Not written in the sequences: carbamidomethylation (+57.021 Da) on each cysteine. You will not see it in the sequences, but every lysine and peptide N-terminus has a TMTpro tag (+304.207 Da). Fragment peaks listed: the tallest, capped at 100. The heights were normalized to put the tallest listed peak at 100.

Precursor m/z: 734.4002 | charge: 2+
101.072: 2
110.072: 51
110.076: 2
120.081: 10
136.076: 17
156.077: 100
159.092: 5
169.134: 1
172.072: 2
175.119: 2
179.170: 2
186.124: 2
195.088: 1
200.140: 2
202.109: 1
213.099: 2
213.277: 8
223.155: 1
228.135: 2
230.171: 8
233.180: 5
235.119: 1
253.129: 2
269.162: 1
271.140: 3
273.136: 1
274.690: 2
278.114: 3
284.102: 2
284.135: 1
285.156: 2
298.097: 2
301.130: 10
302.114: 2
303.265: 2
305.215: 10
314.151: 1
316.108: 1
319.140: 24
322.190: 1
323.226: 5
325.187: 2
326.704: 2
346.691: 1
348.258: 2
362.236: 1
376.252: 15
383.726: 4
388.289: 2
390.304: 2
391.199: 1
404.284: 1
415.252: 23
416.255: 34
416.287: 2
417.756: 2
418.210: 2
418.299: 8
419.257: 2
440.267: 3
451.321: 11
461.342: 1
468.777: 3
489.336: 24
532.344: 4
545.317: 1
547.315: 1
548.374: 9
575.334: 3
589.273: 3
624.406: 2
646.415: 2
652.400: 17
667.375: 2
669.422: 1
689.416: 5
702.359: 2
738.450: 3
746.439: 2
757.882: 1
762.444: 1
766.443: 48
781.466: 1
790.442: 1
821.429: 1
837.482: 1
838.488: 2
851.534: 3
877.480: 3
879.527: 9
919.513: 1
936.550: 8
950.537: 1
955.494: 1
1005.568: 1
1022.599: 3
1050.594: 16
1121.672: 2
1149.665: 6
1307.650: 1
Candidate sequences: {"ALYNIGNVYH": "tentative", "ALYNLGNVYH": "tentative"}
Marked peaks, assuming the first: immonium H 110.072; immonium Y 136.076; y1 156.077; internal-GN 172.072; internal-NI-CO 200.140; internal-NI 228.135; internal-GNV 271.140; internal-YN 278.114; internal-NIG 285.156; y2-H2O 301.130; cleaved tag 305.215; y2 319.140; a1 348.258; b1 376.252; internal-LYN 391.199; y3 418.210; a2 461.342; b2 489.336; y5 589.273; a3 624.406; b3 652.400; y6 702.359; a4 738.450; b4 766.443; a5 851.534; b5 879.527; b6 936.550; a7 1022.599; b7 1050.594; a8 1121.672; b8 1149.665

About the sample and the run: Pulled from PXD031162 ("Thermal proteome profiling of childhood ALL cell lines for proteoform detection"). The biological source of the sample is Homo sapiens. Sample details: material: cells; health: childhood B cell precursor acute lymphoblastic leukemia; extract: soluble protein after heat treatment; fraction: 55. Proteolysis: trypsin. Mass spectrometer: Q Exactive HF. Fragmentation method: HCD.